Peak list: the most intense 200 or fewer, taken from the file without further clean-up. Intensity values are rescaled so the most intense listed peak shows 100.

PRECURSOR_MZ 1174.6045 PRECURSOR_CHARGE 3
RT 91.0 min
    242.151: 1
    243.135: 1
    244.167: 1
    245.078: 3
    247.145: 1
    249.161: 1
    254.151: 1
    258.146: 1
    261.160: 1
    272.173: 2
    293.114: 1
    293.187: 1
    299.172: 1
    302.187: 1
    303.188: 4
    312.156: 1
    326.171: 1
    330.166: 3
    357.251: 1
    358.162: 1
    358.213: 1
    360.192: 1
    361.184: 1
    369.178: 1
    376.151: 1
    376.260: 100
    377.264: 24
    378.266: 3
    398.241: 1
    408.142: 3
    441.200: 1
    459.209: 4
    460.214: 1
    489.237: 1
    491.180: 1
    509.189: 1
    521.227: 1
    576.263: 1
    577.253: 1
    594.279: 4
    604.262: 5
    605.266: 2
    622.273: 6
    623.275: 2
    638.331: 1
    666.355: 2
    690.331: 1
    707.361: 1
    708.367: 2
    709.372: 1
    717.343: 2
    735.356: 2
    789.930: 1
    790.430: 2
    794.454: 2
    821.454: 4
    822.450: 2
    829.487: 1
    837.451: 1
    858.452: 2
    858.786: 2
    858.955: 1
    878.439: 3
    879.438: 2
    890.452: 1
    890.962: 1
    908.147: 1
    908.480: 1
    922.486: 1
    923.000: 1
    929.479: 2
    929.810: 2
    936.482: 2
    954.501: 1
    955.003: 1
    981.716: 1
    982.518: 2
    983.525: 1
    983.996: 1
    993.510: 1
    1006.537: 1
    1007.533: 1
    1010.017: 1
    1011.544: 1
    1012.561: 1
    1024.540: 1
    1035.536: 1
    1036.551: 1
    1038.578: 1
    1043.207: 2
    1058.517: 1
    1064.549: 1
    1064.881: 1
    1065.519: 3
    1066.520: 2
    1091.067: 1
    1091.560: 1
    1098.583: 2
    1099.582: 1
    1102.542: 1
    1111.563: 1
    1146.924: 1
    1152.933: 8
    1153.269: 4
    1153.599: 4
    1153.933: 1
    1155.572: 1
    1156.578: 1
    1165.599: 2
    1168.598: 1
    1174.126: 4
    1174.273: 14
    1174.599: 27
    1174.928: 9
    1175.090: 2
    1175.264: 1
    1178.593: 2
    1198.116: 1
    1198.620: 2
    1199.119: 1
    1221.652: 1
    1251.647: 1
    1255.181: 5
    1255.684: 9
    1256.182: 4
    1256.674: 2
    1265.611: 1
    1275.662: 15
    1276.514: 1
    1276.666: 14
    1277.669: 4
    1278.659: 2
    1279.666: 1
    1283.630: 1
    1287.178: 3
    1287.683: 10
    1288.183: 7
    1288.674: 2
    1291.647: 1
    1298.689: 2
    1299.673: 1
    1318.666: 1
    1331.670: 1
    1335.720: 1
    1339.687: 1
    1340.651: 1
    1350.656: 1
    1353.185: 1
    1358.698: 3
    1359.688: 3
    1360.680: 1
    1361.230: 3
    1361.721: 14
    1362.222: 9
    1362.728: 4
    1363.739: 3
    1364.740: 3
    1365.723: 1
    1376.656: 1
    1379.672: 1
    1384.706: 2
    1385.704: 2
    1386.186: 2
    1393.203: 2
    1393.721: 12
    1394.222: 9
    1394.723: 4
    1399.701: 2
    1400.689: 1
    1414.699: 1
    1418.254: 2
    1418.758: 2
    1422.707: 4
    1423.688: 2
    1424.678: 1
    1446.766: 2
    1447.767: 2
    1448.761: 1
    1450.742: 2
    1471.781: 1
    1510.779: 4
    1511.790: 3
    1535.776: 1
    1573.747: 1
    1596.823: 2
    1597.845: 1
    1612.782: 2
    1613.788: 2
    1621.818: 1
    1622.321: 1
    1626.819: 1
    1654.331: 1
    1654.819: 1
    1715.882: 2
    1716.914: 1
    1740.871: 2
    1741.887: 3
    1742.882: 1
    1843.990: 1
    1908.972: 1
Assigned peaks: 312.156 b3-H2O | 326.171 int. IPD | 330.166 b3 | 358.162 int. LDE | 358.213 int. PFL | 361.184 y3 | 408.142 int. DEY | 441.200 b4-H2O | 459.209 b4 | 460.214 b4 isotope | 489.237 int. YIPD | 521.227 int. LDEY | 594.279 a5 | 604.262 b5-H2O | 605.266 b5-H2O isotope | 622.273 b5 | 623.275 b5 isotope | 638.331 y11^2 | 666.355 int. PVRPTD | 707.361 a6 | 708.367 y6 | 709.372 y6 isotope | 717.343 b6-H2O | 735.356 b6 | 821.454 y7 | 858.452 y15-CH4SO^2 | 858.955 y15-CH4SO^2 isotope | 890.452 y15^2 | 890.962 y15^2 isotope | 922.486 y16-CH4SO^2 | 936.482 y8 | 954.501 y16^2 | 955.003 y16^2 isotope | 983.996 b17-H2O^2 | 1065.519 y9 | 1066.520 y9 isotope | 1102.542 y19-NH3^2 | 1178.593 y10 | 1275.662 y11 | 1276.666 y11 isotope | 1277.669 y11 2nd isotope | 1283.630 b22-H2O^2 | 1287.178 y22^2 | 1287.683 y22^2 isotope | 1288.183 y22^2 2nd isotope | 1288.674 y22^2 3rd isotope | 1299.673 b11 | 1358.698 y12-CH4SO | 1379.672 b12-NH3 | 1384.706 y24-NH3^2 | 1393.203 y24^2 | 1422.707 y12 | 1471.781 y13-CH4SO | 1535.776 y13 | 1612.782 b14 | 1613.788 b14 isotope | 1740.871 b15 | 1741.887 b15 isotope | 1742.882 b15 2nd isotope
Possible sequences:
1. TLDEYIPDPVRPTDQPFLM[+15.9949]PIEDIFSIEGR as its M+2 isotope (fairly high)
Mods: oxidation on M19; Molecular formula: C159H243N37O51S; Calculated monoisotopic mass: 3518.7279 Da; Share of listed intensity explained: 26%; Bond coverage: 17 of 29; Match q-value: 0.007; Measured neutral mass: 3520.792 Da (M+2 peak); Order not fixed by the main ion series: T1-D3, P7-D8, P9-R11, P12-D14, P16-F17, F25-I27, E28-R30

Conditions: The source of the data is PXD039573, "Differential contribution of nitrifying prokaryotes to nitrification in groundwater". Recorded for this sample: material: groundwater filter biomass (0.2 µm); setting: karstic carbonate rock aquifer groundwater; extract: phenol-chloroform protein extract, in-gel tryptic digest. Enzymatic digestion was performed using trypsin. Data were collected with HCD fragmentation on Q Exactive HF.